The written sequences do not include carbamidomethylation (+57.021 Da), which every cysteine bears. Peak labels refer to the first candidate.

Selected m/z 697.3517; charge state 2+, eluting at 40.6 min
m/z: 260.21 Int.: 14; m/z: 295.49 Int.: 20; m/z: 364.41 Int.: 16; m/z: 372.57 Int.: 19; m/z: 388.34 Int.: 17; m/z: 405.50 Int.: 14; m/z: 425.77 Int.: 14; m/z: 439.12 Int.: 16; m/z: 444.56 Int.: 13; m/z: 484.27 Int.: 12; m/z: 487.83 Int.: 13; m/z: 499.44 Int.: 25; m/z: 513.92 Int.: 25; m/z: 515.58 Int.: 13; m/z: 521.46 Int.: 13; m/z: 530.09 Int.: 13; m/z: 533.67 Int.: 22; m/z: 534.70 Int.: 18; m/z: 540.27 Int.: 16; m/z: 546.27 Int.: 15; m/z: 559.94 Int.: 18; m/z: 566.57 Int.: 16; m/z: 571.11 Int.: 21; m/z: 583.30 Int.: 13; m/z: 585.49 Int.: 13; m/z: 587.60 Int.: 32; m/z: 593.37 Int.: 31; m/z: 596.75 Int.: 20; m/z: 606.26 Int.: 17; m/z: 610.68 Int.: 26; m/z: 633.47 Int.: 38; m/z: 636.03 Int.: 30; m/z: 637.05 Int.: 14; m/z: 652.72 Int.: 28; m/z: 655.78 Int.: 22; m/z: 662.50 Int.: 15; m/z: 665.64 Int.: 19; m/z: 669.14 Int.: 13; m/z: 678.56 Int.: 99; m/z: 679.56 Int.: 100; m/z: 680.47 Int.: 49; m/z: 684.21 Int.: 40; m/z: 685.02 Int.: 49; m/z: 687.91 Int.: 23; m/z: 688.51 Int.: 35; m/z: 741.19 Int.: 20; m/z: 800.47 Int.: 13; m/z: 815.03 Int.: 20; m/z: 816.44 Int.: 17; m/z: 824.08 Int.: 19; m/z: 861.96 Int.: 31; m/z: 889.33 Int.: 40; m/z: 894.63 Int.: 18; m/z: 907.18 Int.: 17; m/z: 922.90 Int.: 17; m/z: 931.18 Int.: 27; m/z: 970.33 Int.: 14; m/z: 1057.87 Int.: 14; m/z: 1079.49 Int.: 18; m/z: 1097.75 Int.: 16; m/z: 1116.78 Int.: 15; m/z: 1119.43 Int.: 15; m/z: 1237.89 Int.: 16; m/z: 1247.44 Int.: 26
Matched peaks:
mz,ion
260.21,y2
1079.49,y9
1247.44,b11
540.27,b5-NH3 or y9²⁺
688.51,prec-H2O²⁺
Top hit: SNINQAIDDYIK (high)
Monoisotopic mass: 1392.6885 Da
Precursor mass error: +0.2 ppm
Bond coverage: 3 of 11
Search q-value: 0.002
From protein: chitinase (HYQ45_015700, A0A8I2Z826)
Residues: 570-581
Taxon: Verticillium longisporum
Order taken from the database: S1-I3, N4-Y10

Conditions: The sample derives from Verticillium longisporum. Recorded for this sample: strain: Vl43; material: culture supernatant (exoproteome); medium: simulated xylem medium; time: 4 days in test medium after 4 days pre-culture. Digestion enzyme: trypsin. Peptides were fragmented with CID and the spectra were recorded on LTQ Orbitrap Velos. Fragment masses are of low resolution, good to about 0.5 m/z.